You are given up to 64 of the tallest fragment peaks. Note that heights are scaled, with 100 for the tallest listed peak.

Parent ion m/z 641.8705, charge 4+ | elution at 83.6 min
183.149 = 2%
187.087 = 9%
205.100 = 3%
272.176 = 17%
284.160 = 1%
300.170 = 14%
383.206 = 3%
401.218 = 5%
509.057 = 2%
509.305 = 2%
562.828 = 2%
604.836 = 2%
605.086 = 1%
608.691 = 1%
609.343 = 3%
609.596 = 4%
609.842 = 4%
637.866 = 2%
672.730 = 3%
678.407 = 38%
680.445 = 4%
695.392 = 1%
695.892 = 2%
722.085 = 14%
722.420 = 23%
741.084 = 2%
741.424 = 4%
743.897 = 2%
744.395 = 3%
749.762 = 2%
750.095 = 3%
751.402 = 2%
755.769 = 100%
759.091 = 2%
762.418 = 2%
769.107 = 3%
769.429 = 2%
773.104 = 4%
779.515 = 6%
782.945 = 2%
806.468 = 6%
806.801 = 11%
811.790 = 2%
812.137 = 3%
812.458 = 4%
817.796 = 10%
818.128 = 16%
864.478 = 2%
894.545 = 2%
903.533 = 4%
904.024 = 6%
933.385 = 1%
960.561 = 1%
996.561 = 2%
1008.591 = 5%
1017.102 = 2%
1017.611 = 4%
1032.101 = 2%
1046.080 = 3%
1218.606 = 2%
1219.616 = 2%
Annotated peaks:
| m/z | ion |
|---|---|
| 272.176 | a2+ |
| 300.170 | b2+ |
| 383.206 | b3-H2O+ |
| 401.218 | b3+ |
| 678.407 | y18+++ |
| 680.445 | y6+ |
| 722.085 | y19+++ |
| 722.420 | y19+++ isotope |
| 755.769 | y20+++ |
| 779.515 | y7+ |
| 817.796 | y21+++ |
| 818.128 | y21+++ isotope |
| 894.545 | y8+ |
| 903.533 | y16-NH3++ |
| 1008.591 | y18-NH3++ |
| 1017.102 | y18++ |
| 1017.611 | y18++ isotope |
Peptide: LWTMPISSVRFVPRDVPLPVVR
Estimated confidence: probable
Runners-up: nothing close
PTMs: none
Elemental formula: C120H194N32O28S
Error: +2.6 ppm
Protein: Protein polybromo-1 (PBRM1, Q86U86)

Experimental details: Sample species: Homo sapiens. Recorded for this sample: strain: U2OS; treatment: untreated; time: 0 h; extract: His10-SUMO-2 conjugate purification (denaturing). Cleaved with trypsin. How were the ions fragmented? By HCD.